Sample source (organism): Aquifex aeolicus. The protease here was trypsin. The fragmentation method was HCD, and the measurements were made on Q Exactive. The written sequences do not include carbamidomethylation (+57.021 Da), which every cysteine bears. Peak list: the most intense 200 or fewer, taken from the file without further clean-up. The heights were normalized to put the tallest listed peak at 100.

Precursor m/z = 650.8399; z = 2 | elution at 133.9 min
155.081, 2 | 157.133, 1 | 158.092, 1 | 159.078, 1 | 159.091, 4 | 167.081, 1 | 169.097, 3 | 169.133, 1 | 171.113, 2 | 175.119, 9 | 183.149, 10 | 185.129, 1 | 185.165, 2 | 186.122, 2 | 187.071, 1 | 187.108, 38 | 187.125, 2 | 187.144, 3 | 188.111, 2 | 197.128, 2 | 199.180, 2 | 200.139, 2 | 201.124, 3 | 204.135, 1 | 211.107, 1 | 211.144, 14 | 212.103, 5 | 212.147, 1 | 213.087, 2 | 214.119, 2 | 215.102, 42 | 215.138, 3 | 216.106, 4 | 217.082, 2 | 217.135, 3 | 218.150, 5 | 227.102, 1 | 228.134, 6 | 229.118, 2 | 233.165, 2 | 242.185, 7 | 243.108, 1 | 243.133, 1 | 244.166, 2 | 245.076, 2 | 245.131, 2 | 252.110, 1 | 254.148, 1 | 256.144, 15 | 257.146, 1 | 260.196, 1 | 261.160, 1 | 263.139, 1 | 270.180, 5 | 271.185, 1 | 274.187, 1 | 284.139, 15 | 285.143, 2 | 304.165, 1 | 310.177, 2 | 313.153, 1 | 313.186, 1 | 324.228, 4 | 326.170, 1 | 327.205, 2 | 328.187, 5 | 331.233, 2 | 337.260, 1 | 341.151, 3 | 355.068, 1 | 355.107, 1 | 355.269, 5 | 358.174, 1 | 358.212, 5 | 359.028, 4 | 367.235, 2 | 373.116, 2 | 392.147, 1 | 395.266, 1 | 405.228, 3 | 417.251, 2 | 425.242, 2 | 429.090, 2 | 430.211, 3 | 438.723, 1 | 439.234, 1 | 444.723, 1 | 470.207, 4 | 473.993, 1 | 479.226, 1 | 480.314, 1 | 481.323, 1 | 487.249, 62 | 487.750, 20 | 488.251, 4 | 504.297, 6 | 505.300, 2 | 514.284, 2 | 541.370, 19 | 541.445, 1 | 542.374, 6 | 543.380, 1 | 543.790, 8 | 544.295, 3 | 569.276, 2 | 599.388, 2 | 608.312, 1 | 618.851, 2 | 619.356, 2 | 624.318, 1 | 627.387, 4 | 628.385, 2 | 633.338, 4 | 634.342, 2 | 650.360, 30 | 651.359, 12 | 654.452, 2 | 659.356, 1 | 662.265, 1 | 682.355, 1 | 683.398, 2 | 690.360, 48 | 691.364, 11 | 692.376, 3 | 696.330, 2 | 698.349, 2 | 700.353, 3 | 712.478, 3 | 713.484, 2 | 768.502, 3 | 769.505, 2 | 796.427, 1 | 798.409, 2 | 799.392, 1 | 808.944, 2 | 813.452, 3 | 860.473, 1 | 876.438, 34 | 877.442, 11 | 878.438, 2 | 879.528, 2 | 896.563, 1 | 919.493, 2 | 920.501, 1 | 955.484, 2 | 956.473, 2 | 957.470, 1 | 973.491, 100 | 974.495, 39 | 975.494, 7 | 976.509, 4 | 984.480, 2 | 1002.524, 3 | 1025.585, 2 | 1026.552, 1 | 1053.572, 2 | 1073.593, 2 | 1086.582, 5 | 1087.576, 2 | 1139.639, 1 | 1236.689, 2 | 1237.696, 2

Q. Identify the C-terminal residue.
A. Arginine, R.

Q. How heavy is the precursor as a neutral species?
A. Computed: 1299.665 Da. Method: (m/z − 1.00728) × 2.

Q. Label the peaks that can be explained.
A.
y1 +R: 175.119
y2 +V: 274.187
y3 +M: 405.228
y4 +V: 504.297
y5 +E: 633.338
y6 +G: 690.360
y7 +W: 876.438
y7++: 438.723
y8 +P: 973.491
y8++: 487.249
y9 +L: 1086.582
y9++: 543.790
b2 +DV: 215.102
b3 +L: 328.187
b4 +P: 425.242
y1-NH3: 158.092
y7-NH3++: 430.211
y8-H2O: 955.484
y8-NH3: 956.473
b3-H2O: 310.177
a2: 187.108
int. GE-CO: 159.078
int. LP-CO: 183.149
int. GE: 187.071
int. EV-CO: 201.124
int. EV-H2O: 211.107
int. LP: 211.144
int. EV: 229.118
int. PW-CO: 256.144
int. PW: 284.139
immonium W: 159.091
a2 isotope: 188.111
int. LP isotope: 212.147
b2 isotope: 216.106
int. PW-CO isotope: 257.146
int. PW isotope: 285.143
y8++ isotope: 487.750
y8++ 2nd isotope: 488.251
y4 isotope: 505.300
y9++ isotope: 544.295
y5 isotope: 634.342
y6 isotope: 691.364
y7 isotope: 877.442
y7 2nd isotope: 878.438
y8-NH3 isotope: 957.470
y8 isotope: 974.495
y8 2nd isotope: 975.494
y9 isotope: 1087.576

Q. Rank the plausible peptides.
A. DVLPWGEVMVR
Assignment confidence: 0.99
Competing matches: nothing close

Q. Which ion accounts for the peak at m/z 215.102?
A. The signal at m/z 215.102 is annotated b2: the first 2 residues (DV), charge 1+.

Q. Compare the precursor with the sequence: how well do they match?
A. m/z (calc) = 650.8395; error = +0.5 ppm.